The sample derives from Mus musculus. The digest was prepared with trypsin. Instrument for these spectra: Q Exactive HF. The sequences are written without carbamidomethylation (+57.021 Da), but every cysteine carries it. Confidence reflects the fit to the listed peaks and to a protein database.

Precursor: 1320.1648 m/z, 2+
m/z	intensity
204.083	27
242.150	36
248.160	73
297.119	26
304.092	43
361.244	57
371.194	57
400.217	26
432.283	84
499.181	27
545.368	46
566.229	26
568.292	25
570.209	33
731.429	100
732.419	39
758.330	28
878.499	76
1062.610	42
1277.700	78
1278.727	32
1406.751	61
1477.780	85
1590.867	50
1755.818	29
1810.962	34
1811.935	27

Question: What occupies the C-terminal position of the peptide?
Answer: It is lysine (K).

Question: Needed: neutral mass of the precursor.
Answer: That works out to 2638.315 Da: (m/z − 1.00728) × 2.

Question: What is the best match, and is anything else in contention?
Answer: AGLEQGSDAGYLAESQK(prop)FGELALTK
Est. probability: 90%

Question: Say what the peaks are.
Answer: 242.150 b3; 248.160 y2; 361.244 y3; 371.194 b4; 400.217 int(SQK(prop)); 432.283 y4; 545.368 y5; 731.429 y7; 758.330 b8; 878.499 y8; 1062.610 y9; 1277.700 y11; 1406.751 y12; 1477.780 y13; 1590.867 y14; 1810.962 y16

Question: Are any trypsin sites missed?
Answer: No, none.